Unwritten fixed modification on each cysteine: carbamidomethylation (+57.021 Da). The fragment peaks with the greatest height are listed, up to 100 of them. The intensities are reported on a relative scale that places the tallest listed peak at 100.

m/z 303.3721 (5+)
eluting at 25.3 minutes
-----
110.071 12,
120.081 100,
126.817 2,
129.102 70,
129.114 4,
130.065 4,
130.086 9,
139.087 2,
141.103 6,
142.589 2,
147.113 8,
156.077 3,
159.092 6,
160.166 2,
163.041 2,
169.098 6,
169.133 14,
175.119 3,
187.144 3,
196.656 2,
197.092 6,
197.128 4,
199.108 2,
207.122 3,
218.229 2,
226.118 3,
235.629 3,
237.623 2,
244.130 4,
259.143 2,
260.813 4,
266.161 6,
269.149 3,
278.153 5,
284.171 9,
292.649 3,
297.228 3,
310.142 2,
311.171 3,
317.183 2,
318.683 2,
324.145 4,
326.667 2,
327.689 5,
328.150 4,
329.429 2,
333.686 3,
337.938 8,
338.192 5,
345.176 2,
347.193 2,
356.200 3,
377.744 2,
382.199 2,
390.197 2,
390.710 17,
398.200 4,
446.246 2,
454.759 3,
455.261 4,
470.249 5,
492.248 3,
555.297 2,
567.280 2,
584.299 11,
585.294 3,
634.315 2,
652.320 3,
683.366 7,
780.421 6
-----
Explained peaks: 147.11 (y1+) | 284.17 (y2+) | 142.59 (y2++) | 470.25 (y3+) | 235.63 (y3++) | 584.30 (y4+) | 292.65 (y4++) | 683.37 (y5+) | 780.42 (y6+) | 390.71 (y6++) | 260.81 (y6+++) | 454.76 (y7++) | 492.25 (b4+) | 129.10 (y1-H2O+) | 130.09 (y1-NH3+) | 266.16 (y2-H2O+) | 382.20 (y6-NH3++) | 446.25 (y7-NH3++) | 259.14 (b2-NH3+) | 237.62 (b4-H2O++) | 169.13 (internal PV-CO) | 197.13 (internal PV) | 244.13 (internal KD) | 311.17 (internal PVN) | 324.15 (internal WH) | 345.18 (internal KDT) | 110.07 (immonium H) | 120.08 (immonium F) | 159.09 (immonium W)
Call: FKDTIKPVNWHK - high
PTMs: none
Elemental formula: C72H109N19O17
Theoretical neutral mass: 1511.8249 Da
Precursor mass error: -0.5 ppm
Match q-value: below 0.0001
Protein's organism: Mus musculus
Order not fixed by the main ion series: F1-T4

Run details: The study's record names Homo sapiens and Mus musculus. Experimental condition: strain: C57BL/6; material: cerebellum; genotype: wild type; extract: whole tissue lysate (8 M urea); method: Orbitrap Exploris 480. Proteins were subjected to digestion with trypsin. Tandem mass spectra were obtained by HCD.